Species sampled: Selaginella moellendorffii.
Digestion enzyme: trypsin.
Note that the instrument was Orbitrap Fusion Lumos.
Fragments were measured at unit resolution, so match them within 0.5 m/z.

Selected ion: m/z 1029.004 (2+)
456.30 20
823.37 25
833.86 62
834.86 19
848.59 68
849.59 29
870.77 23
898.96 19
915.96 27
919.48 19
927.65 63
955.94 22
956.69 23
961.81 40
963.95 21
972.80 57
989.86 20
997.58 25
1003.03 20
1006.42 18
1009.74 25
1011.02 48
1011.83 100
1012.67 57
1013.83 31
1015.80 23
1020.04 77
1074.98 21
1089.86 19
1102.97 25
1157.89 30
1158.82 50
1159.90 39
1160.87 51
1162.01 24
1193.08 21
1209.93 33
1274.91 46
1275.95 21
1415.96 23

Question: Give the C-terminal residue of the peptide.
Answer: Lysine, K.

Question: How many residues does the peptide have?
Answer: Residue count: 19.

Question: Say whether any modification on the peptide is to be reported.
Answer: No.

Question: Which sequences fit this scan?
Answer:
  LPTDDQLNAQISTGFHDGK [99%]

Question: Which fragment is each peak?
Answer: y8 = 848.59, y8 iso1 = 849.59, b17(2+) = 927.65, y9 = 961.81, y18(2+) = 972.80, precursor-H2O(2+) = 1020.04, y10 = 1089.86, y11 = 1160.87, y11 iso1 = 1162.01, b11 = 1209.93, y12 = 1274.91, y12 iso1 = 1275.95